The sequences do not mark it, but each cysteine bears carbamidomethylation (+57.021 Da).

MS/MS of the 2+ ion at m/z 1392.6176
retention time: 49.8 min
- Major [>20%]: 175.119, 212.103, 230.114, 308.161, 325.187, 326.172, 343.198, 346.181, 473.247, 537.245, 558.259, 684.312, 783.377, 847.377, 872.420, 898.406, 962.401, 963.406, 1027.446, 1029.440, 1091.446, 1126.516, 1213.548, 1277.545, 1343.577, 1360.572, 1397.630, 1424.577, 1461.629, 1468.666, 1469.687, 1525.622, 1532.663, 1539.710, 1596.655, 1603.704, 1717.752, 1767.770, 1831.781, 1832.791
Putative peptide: QTIMTSNLNNAATM(ox)SVEDYFTM(ox)NR
Posterior probability: 99%
Modifications: oxidation on M14 and oxidation on M22; Chemical formula: C114H182N32O43S3; Monoisotopic mass: 2783.2201 Da; Intensity explained: 83%; Backbone bonds with an ion: 12 of 23; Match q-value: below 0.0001; Observed mass: 2783.221 Da; Order not fixed by the main ion series: Q1-T2, M4-A11, S15-V16, T21-N23
Assignments: 175.119 -> y1+, 212.103 -> b2-H2O+, 230.114 -> b2+, 325.187 -> b3-H2O+, 326.172 -> b3-NH3+, 343.198 -> b3+, 346.181 -> internal-TIM, 473.247 -> y4-CH4SO+, 537.245 -> y4+, 558.259 -> b5-NH3+, 684.312 -> y5+, 783.377 -> y6-CH4SO+, 847.377 -> y6+, 872.420 -> b8-NH3+, 898.406 -> y7-CH4SO+, 962.401 -> y7+, 963.406 -> y7+ 13C, 1027.446 -> y8-CH4SO+, 1091.446 -> y8+, 1126.516 -> y9-CH4SO+, 1213.548 -> y10-CH4SO+, 1277.545 -> y10+, 1424.577 -> y11+, 1461.629 -> y12-CH4SO+, 1525.622 -> y12+, 1532.663 -> y13-CH4SO+, 1596.655 -> y13+, 1603.704 -> y14-CH4SO+, 1717.752 -> y15-CH4SO+, 1831.781 -> y16-CH4SO+, 1832.791 -> y16-CH4SO+ 13C

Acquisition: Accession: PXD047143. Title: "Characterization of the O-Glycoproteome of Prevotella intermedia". The biological source of the sample is Prevotella intermedia ATCC 25611 = DSM 20706. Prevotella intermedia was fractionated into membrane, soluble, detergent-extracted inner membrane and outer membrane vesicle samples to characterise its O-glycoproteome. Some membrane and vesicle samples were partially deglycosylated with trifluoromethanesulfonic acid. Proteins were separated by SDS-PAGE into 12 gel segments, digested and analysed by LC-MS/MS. Experimental condition: strain: ATCC 25611. The sample was digested using trypsin. Instrument: Orbitrap Fusion Lumos.